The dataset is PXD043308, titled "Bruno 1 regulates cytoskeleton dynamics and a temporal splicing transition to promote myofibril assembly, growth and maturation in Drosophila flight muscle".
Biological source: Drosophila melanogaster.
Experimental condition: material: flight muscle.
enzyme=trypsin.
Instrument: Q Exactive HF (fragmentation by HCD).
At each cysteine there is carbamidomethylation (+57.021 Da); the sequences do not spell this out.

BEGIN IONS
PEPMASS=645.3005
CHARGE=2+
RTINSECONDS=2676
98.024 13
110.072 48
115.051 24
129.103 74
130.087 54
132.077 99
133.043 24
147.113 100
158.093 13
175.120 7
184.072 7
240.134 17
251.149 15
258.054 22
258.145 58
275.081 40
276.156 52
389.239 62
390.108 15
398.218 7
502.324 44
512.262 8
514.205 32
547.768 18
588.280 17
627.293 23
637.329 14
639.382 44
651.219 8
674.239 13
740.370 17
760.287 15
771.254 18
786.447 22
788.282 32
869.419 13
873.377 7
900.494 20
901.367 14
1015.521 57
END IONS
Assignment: NCDNFHILEK, probability 99%
Chemical formula: C55H84N16O18S | Error: -0.4 ppm | Matched intensity: 76% | Bonds covered: 9 of 9 | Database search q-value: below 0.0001 | Residues whose order the peaks leave open: none
Peak identities:
- y1, 147.11
- y2, 276.16
- y3, 389.24
- y4, 502.32
- y5, 639.38
- y6, 786.45
- y7, 900.49
- y8, 1015.52
- y9^2+, 588.28
- b2, 275.08
- b3, 390.11
- b5, 651.22
- b6, 788.28
- b7, 901.37
- y1-H2O, 129.10
- y1-NH3, 130.09
- y2-H2O, 258.15
- b2-NH3, 258.05
- b6-NH3, 771.25
- a6, 760.29
- int. HI, 251.15
- int. FHI, 398.22
- int. NFHI, 512.26
- int. DNFH, 514.21
- imm(H), 110.07
- imm(C(cam)), 133.04